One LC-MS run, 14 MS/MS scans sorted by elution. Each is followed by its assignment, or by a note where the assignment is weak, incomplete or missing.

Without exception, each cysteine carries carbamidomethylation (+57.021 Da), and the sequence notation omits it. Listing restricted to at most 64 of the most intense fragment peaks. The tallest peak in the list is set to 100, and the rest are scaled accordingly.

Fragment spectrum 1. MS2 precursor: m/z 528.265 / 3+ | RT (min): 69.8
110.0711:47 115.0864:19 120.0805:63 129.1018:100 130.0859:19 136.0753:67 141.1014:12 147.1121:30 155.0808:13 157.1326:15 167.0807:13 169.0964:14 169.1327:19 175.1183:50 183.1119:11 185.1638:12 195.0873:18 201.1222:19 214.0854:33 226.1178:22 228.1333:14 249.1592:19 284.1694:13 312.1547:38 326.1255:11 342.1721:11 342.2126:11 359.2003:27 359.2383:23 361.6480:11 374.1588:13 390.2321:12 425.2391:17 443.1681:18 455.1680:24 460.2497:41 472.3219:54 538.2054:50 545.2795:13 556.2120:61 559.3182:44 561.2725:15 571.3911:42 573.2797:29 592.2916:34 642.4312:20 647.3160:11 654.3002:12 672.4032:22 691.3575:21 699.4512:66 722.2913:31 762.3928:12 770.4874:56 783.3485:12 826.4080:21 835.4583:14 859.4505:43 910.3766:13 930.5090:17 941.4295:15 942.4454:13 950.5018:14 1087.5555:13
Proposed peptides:
* FM(+15.99)VTHDYLVTPSR picked at isotope +1: very high, 98%
Mods: oxidation on M2 | Cleavages seen: 8 of 12 | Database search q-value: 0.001
Fragment matches: {"110.0711": "immonium H", "120.0805": "immonium F", "136.0753": "immonium Y", "175.1183": "y1", "342.1721": "y3-17", "359.2003": "y3", "374.1588": "b6(2+)", "460.2497": "y4", "559.3182": "y5", "672.4032": "y6", "835.4583": "y7", "910.3766": "b7", "950.5018": "y8", "1087.5555": "y9"}

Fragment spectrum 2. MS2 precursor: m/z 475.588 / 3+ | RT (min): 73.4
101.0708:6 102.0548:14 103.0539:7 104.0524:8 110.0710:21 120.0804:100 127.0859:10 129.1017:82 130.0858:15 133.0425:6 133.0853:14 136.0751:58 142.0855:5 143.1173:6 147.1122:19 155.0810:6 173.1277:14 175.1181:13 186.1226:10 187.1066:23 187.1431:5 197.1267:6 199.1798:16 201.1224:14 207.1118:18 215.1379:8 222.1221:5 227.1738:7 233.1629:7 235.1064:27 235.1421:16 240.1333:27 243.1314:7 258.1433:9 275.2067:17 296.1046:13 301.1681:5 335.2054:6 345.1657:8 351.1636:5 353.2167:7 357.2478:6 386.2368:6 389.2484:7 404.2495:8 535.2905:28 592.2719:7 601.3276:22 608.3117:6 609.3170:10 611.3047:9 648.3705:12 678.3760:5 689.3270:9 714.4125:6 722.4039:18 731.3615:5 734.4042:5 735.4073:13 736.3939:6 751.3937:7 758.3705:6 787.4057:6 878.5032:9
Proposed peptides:
* EKLEEFLMEKK picked at isotope +1: very high, 99%
Mods: none | Cleavages seen: 6 of 10 | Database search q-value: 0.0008
Fragment matches: {"102.0548": "a1", "104.0524": "immonium M", "120.0804": "immonium F", "129.1017": "y1-18", "130.0858": "y1-17", "147.1122": "y1", "240.1333": "b2-18", "258.1433": "b2", "275.2067": "y2", "353.2167": "b3-18", "386.2368": "y3-18", "404.2495": "y3", "535.2905": "y4", "611.3047": "b5-18", "648.3705": "y5", "758.3705": "b6-18"}

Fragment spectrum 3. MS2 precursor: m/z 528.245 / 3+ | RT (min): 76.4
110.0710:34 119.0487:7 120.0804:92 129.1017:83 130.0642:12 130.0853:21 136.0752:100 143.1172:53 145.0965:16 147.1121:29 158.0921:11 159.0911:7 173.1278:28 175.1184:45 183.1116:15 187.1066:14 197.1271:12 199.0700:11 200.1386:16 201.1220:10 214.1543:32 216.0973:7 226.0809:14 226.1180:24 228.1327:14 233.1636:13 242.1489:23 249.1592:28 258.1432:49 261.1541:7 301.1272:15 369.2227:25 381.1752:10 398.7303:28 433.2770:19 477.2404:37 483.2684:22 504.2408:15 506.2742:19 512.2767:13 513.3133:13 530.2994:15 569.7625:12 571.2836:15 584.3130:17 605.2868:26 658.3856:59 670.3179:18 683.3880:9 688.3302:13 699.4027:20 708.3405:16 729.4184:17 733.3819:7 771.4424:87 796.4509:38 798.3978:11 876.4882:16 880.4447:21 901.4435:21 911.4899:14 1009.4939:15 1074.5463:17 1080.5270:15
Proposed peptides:
* ENTVDDTVHYFNK picked at isotope +1: high, 85%
* none of these: very low, 15%
Mods: none | Cleavages seen: 5 of 12 | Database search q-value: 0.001
Fragment matches: {"110.0710": "immonium H", "120.0804": "immonium F", "129.1017": "y1-18", "130.0853": "y1-17", "136.0752": "immonium Y", "147.1121": "y1", "216.0973": "a2", "226.0809": "b2-18", "261.1541": "y2", "569.7625": "y9(2+)", "571.2836": "y4", "708.3405": "y5"}

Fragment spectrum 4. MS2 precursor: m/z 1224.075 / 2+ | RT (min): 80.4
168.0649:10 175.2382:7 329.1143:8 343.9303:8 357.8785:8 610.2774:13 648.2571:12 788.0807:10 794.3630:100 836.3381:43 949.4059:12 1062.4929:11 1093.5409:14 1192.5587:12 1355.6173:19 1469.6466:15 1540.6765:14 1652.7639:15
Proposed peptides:
* FQGHDNHILEYNALPSSNFDK picked at isotope +1: low, 60%
* none of these: low, 40%
Fragment matches: {"610.2774": "y5", "648.2571": "internal PSSNFD", "794.3630": "y7", "836.3381": "b7", "949.4059": "b8", "1062.4929": "b9", "1652.7639": "b14"}

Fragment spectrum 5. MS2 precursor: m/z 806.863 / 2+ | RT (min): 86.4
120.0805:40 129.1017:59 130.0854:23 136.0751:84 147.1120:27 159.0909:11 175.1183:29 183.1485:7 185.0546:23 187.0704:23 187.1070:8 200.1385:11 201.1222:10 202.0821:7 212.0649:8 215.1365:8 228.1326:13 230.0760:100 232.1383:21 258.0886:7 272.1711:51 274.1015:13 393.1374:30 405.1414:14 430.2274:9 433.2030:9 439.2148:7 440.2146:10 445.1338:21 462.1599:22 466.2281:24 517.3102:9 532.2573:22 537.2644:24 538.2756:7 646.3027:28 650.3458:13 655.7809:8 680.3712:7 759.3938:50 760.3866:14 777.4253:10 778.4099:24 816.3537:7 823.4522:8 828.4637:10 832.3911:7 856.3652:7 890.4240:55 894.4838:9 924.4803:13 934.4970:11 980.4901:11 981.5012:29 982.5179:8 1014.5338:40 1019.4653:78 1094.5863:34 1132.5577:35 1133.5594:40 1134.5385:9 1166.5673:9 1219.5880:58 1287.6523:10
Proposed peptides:
* DNYSLEMLNYHGR picked at isotope +1: very high, 99%
Mods: none | Cleavages seen: 10 of 12 | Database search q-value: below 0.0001
Fragment matches: {"136.0751": "immonium Y", "175.1183": "y1", "200.1385": "internal LN-28", "201.1222": "internal SL", "202.0821": "a2", "212.0649": "b2-18", "228.1326": "internal LN", "230.0760": "b2", "232.1383": "y2", "393.1374": "b3", "462.1599": "b4-18", "532.2573": "y4", "646.3027": "y5", "759.3938": "y6", "890.4240": "y7", "1019.4653": "y8", "1132.5577": "y9", "1133.5594": "y9+i", "1219.5880": "y10"}

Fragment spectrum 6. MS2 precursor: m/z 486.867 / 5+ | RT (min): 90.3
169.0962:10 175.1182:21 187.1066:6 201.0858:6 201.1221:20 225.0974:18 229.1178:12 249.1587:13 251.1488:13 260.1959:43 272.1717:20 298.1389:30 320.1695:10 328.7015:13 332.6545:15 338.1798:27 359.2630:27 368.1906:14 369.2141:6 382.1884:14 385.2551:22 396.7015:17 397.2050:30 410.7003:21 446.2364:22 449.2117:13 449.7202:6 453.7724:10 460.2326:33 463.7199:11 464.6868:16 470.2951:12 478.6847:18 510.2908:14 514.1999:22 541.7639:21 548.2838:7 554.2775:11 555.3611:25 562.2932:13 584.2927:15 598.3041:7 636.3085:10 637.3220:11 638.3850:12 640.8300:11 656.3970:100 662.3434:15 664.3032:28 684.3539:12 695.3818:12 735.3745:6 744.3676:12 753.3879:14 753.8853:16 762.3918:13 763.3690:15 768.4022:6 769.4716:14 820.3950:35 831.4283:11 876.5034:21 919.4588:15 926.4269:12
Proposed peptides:
* GVGPEKDHVYLQLSHLPAEVLK picked at isotope +1: high, 85%
* none of these: very low, 15%
Mods: none | Cleavages seen: 10 of 21 | Species: Mytilus edulis
Fragment matches: {"260.1959": "y2", "298.1389": "internal PAE", "320.1695": "internal LSH-18", "328.7015": "y6(2+)", "338.1798": "internal LSH", "359.2630": "y3", "397.2050": "internal PAEV", "410.7003": "b8(2+)", "453.7724": "y8(2+)", "460.2326": "b9(2+)", "470.2951": "y4-18", "510.2908": "internal PAEVL", "541.7639": "b10(2+)", "554.2775": "b15(3+)", "598.3041": "b11(2+)", "638.3850": "y6-18", "656.3970": "y6", "662.3434": "b12(2+)", "753.3879": "b14-18(2+)", "753.8853": "b14-17(2+)", "762.3918": "b14(2+)", "769.4716": "y7", "820.3950": "b8", "919.4588": "b9"}

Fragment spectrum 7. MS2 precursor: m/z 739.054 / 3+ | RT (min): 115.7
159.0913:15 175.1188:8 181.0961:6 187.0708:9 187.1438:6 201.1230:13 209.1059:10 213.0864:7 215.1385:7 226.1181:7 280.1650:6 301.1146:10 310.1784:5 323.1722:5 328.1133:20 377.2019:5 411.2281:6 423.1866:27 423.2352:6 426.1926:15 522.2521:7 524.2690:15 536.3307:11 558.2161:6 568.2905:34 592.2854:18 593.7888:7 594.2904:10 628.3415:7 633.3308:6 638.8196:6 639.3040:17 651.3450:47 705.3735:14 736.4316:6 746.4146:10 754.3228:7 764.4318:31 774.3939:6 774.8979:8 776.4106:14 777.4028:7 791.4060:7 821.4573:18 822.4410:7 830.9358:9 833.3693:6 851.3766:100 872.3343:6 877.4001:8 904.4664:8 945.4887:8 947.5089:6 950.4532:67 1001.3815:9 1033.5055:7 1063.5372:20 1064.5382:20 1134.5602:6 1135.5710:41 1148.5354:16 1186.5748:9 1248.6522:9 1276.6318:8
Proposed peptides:
* EPVDILTGIKDEQALSMAQR picked at isotope +1: very high, 99%
Mods: none | Cleavages seen: 10 of 19 | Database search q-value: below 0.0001 | Species: Mytilus edulis
Fragment matches: {"175.1188": "y1", "423.1866": "b4-18", "592.2854": "y5", "638.8196": "y11(2+)", "705.3735": "y6", "774.3939": "y14(2+)", "774.8979": "y14(2+)+i", "776.4106": "y7", "830.9358": "y15(2+)", "904.4664": "y8", "1033.5055": "y9", "1148.5354": "y10", "1276.6318": "y11"}

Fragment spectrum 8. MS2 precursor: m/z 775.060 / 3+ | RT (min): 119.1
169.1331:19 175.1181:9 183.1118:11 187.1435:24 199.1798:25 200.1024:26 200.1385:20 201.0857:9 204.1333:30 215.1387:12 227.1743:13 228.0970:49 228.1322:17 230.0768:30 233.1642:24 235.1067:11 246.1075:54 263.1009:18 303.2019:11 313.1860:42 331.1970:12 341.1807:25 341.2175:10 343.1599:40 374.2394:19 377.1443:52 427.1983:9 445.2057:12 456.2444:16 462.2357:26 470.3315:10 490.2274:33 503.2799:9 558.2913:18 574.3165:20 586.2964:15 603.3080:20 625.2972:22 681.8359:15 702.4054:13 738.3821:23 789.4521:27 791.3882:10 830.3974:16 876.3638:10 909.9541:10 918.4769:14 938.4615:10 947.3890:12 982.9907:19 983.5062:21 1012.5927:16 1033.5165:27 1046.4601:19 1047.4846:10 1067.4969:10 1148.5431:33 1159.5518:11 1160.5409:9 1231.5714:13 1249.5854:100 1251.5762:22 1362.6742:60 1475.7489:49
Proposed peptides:
* SGTIFDNILITDDESKAEAVGK: moderate, 75%
* none of these: very low, 25%
Fragment matches: {"187.1435": "internal TI-28", "199.1798": "internal IL-28", "200.1385": "internal KA", "201.0857": "internal AE", "204.1333": "y2", "215.1387": "internal TI", "227.1743": "internal IL", "228.0970": "b3-18", "228.1322": "internal NI", "230.0768": "internal DN", "235.1067": "internal FD-28", "246.1075": "b3", "263.1009": "internal FD", "303.2019": "y3", "341.1807": "b4-18", "341.2175": "internal NIL", "343.1599": "internal DNI", "374.2394": "y4", "377.1443": "internal FDN", "456.2444": "internal DNIL", "490.2274": "internal IFDN", "503.2799": "y5", "574.3165": "y6", "625.2972": "y12(2+)", "681.8359": "y13(2+)", "702.4054": "y7", "738.3821": "y14(2+)", "789.4521": "y8", "830.3974": "b8-18", "918.4769": "y9", "982.9907": "y18(2+)", "1033.5165": "y10", "1148.5431": "y11", "1231.5714": "y12-18", "1249.5854": "y12", "1362.6742": "y13", "1475.7489": "y14"}

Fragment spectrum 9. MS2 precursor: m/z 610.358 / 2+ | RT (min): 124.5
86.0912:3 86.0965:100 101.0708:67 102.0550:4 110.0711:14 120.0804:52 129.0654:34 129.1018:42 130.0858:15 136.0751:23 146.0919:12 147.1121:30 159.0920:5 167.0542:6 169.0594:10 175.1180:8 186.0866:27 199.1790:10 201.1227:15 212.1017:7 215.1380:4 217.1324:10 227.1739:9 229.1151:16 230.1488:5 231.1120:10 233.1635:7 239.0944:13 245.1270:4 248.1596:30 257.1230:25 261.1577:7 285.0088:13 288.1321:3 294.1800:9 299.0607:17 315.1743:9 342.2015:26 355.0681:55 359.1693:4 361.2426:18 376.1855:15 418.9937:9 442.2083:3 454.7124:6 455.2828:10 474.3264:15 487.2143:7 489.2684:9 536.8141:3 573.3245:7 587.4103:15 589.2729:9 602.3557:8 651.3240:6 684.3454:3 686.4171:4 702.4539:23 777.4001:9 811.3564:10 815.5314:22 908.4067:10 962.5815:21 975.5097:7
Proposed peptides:
* AGQFLDILLTK picked at isotope +1: very high, 99%
Mods: none | Cleavages seen: 7 of 10 | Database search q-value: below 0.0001 | Species: Mytilus edulis
Fragment matches: {"86.0965": "immonium L/I", "101.0708": "a2", "120.0804": "immonium F", "129.0654": "b2", "129.1018": "y1-18", "130.0858": "y1-17", "147.1121": "y1", "186.0866": "internal GQ", "199.1790": "internal IL-28", "201.1227": "internal LD-28", "215.1380": "internal LT", "227.1739": "internal IL", "229.1151": "internal LD", "230.1488": "y2-18", "233.1635": "internal FL-28", "248.1596": "y2", "257.1230": "b3", "261.1577": "internal FL", "342.2015": "internal LDI", "361.2426": "y3", "376.1855": "internal FLD", "455.2828": "internal LDIL", "474.3264": "y4", "489.2684": "internal FLDI", "587.4103": "y5", "962.5815": "y8"}

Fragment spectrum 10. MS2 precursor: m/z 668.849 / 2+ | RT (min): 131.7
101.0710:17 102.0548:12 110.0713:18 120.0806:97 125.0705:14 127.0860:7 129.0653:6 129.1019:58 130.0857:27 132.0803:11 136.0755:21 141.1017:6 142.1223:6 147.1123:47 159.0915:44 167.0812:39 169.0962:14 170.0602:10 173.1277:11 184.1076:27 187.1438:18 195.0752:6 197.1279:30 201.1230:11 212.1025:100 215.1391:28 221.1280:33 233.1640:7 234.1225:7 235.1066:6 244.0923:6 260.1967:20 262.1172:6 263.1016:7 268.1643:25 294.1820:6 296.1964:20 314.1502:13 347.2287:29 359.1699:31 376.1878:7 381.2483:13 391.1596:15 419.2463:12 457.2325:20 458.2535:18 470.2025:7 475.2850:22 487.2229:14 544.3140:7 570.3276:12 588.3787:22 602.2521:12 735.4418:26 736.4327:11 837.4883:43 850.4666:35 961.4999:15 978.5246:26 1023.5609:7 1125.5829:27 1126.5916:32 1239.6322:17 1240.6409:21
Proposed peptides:
* PNFQDFLQSLK: very high, 99%
Mods: none | Cleavages seen: 10 of 10 | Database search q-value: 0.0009 | Species: Mytilus edulis
Fragment matches: {"101.0710": "immonium Q", "120.0806": "immonium F", "129.1019": "y1-18", "130.0857": "y1-17", "147.1123": "y1", "173.1277": "internal SL-28", "184.1076": "a2", "195.0752": "b2-17", "201.1230": "internal SL", "212.1025": "b2", "234.1225": "internal NF-28", "235.1066": "internal DF-28", "244.0923": "internal QD", "260.1967": "y2", "262.1172": "internal NF", "263.1016": "internal DF", "347.2287": "y3", "359.1699": "b3", "376.1878": "internal DFL", "391.1596": "internal FQD", "458.2535": "y4-17", "470.2025": "b4-17", "475.2850": "y4", "487.2229": "b4", "588.3787": "y5", "602.2521": "b5", "735.4418": "y6", "850.4666": "y7", "961.4999": "y8-17", "978.5246": "y8", "1125.5829": "y9", "1126.5916": "y9+i", "1239.6322": "y10", "1240.6409": "y10+i"}

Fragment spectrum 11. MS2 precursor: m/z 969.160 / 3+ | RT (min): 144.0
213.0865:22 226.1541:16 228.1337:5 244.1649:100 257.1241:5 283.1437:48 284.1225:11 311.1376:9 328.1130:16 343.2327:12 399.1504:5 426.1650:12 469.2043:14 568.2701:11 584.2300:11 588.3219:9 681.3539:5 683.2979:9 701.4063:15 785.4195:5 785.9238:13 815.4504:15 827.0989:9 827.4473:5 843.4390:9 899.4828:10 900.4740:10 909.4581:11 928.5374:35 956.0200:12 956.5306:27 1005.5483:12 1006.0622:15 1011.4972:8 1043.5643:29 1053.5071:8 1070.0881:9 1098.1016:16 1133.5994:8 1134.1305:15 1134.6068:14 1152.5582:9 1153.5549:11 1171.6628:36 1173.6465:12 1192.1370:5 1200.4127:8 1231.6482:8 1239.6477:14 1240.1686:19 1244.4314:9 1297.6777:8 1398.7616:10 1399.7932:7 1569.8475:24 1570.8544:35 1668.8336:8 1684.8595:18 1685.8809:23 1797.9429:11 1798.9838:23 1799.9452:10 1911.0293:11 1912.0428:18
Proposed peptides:
* FYDPDAGQVLLDGNNIKDLNLNWLR picked at isotope +2: very high, 99%
Mods: none | Cleavages seen: 16 of 24 | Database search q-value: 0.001
Fragment matches: {"257.1241": "internal AGQ", "283.1437": "a2", "284.1225": "internal PDA", "311.1376": "b2", "328.1130": "internal DPD", "399.1504": "internal DPDA", "426.1650": "b3", "469.2043": "internal PDAGQ", "568.2701": "internal PDAGQV", "588.3219": "y4", "701.4063": "y5", "785.4195": "y13(2+)", "785.9238": "y13(2+)+i", "815.4504": "y6", "899.4828": "y15(2+)", "928.5374": "y7", "956.0200": "y16(2+)", "1005.5483": "y17(2+)", "1043.5643": "y8", "1098.1016": "y19(2+)", "1133.5994": "y20(2+)", "1171.6628": "y9", "1239.6477": "y22(2+)", "1398.7616": "y11", "1569.8475": "y13", "1570.8544": "y13+i", "1684.8595": "y14", "1797.9429": "y15", "1911.0293": "y16", "1912.0428": "y16+i"}

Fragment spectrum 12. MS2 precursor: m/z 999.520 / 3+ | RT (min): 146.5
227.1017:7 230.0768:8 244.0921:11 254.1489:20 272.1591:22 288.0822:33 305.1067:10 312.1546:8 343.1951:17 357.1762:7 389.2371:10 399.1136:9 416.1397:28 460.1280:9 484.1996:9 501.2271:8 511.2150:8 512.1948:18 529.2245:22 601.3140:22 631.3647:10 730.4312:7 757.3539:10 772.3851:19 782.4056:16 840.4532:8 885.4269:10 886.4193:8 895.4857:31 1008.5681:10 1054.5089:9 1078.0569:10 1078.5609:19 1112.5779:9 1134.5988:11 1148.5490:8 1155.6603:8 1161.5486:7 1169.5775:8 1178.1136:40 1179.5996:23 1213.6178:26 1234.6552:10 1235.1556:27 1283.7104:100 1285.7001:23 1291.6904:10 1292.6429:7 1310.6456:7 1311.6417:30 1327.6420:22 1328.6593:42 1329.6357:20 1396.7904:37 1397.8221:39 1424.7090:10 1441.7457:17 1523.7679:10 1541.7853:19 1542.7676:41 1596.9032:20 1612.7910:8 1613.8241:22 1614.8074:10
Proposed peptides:
* N(+0.98)GDQLLSINDDDVTVLPNKDVVELLEK: high, 85%
* none of these: very low, 15%
Mods: deamidation on N1 | Cleavages seen: 12 of 26 | Species: Mytilus edulis
Fragment matches: {"288.0822": "b3", "343.1951": "internal KDV", "357.1762": "internal DQL", "389.2371": "y3", "399.1136": "b4-17", "416.1397": "b4", "460.1280": "internal NDDD", "501.2271": "a5", "511.2150": "b5-18", "512.1948": "b5-17", "529.2245": "b5", "631.3647": "y5", "730.4312": "y6", "1078.0569": "y19(2+)", "1078.5609": "y19(2+)+i", "1134.5988": "y20(2+)", "1178.1136": "y21(2+)", "1234.6552": "y22(2+)", "1235.1556": "y22(2+)+i", "1283.7104": "y11", "1396.7904": "y12", "1596.9032": "y14"}

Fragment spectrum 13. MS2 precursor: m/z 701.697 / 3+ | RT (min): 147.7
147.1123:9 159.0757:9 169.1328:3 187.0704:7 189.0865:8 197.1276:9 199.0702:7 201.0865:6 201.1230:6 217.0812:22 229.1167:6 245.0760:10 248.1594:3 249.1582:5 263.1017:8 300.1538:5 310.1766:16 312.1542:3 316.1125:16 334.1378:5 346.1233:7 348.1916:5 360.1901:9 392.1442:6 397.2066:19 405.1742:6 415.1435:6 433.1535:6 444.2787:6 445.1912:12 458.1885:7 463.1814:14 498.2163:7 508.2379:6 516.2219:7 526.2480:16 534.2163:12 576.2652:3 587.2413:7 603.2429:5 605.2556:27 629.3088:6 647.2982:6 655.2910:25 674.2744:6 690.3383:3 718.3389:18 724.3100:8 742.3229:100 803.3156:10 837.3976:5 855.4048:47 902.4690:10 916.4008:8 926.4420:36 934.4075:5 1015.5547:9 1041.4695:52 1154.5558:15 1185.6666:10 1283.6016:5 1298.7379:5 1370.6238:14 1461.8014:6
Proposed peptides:
* GEN(+0.98)GSPVYLAVLGHVFDVTK: moderate, 75%
* none of these: very low, 25%
Fragment matches: {"147.1123": "y1", "159.0757": "a2", "187.0704": "b2", "248.1594": "y2", "902.4690": "y8", "1015.5547": "y9", "1185.6666": "y11", "1298.7379": "y12", "1461.8014": "y13"}

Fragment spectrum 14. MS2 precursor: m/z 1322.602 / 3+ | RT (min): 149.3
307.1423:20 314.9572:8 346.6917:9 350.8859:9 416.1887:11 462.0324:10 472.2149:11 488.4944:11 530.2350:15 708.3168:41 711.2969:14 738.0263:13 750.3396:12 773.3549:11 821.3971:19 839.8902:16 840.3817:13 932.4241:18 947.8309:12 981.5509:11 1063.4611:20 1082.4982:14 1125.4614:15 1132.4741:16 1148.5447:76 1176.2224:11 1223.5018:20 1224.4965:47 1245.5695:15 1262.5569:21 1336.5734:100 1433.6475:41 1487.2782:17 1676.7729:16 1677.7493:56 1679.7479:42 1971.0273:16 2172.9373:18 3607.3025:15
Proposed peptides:
* AVTDFFHNMCLPGALTSFYNPFGNNPTEICQLCK picked at isotope +2: moderate, 70%
* AVTDFFHNMCLPGALTSFYN(+0.98)PFGNNPTEICQLCK picked at isotope +1: very low, 15%
Either deamidation, or the instrument picked a heavier isotope.
Species: Mytilus edulis
Fragment matches for the first candidate: {"307.1423": "y2", "416.1887": "internal NPFG", "530.2350": "internal PFGNN", "708.3168": "y5", "821.3971": "y6", "932.4241": "b8", "1063.4611": "b9", "1148.5447": "y9", "1223.5018": "b10", "1224.4965": "b10+i", "1245.5695": "y10-17", "1336.5734": "b11", "1433.6475": "b12", "1677.7493": "y14"}

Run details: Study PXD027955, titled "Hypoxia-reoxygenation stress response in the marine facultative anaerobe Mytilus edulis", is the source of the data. Organism of origin: Mytilus edulis. The sample: material: digestive gland mitochondria; extract: phosphoprotein enrichment; treatment: hypoxia-reoxygenation (10 min anoxia, 15 min reoxygenation). Proteins were subjected to digestion with trypsin. Acquired on Q Exactive.